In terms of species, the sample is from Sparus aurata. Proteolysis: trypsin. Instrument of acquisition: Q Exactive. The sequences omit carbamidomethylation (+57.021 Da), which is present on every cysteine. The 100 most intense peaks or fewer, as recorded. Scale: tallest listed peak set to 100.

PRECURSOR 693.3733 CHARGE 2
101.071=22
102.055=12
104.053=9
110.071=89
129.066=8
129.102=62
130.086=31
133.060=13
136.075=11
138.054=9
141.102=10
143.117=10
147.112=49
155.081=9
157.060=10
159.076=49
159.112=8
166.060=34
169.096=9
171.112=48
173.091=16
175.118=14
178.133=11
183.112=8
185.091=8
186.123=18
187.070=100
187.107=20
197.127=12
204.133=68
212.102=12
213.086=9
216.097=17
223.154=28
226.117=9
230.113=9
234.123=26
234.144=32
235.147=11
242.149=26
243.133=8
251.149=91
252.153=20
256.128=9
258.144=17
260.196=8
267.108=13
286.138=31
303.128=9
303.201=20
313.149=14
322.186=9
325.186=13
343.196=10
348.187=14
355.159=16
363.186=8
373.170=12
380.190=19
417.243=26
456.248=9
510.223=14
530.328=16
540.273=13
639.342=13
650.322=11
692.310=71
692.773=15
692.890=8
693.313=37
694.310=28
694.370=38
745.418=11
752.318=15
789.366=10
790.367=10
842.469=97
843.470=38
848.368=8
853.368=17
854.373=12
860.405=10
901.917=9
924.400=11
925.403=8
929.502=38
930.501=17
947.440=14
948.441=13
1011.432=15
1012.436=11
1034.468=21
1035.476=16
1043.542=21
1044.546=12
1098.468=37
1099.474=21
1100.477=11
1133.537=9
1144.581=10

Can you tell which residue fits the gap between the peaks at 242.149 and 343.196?
The gap comes to 101.047. The residue that fits is threonine (T), residue mass 101.048.

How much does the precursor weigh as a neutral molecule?
Neutral mass: 1384.732 Da; formula: (m/z − 1.00728) × 2.

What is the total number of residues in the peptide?
Length: 14 residues.

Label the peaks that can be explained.
842.469: y8; 204.133: y2; 129.102: y1-H2O; 147.112: y1; 171.112: b2; 843.470: y8 isotope; 929.502: y9; 130.086: y1-NH3; 242.149: b3; 417.243: y4; 101.071: imm(Q); 1043.542: y10; 187.107: y2-NH3; 303.201: y3; 186.123: y2-H2O; 930.501: y9 isotope; 530.328: y5; 313.149: internal-PSQ; 325.186: b4-H2O; 540.273: internal-PSQLN; 639.342: internal-PSQLNV; 1044.546: y10 isotope; 212.102: internal-GAT-H2O; 745.418: y7; 143.117: a2; 1144.581: y11; 343.196: b4; 230.113: internal-GAT; 303.128: internal-TNS; 456.248: y9-H2O 2+

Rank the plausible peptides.
LGATNSPSQLNVGK - secure, 99%

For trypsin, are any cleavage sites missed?
Zero.

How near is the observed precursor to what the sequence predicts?
The calculated value is m/z 693.3728, and the resulting error is +0.7 ppm.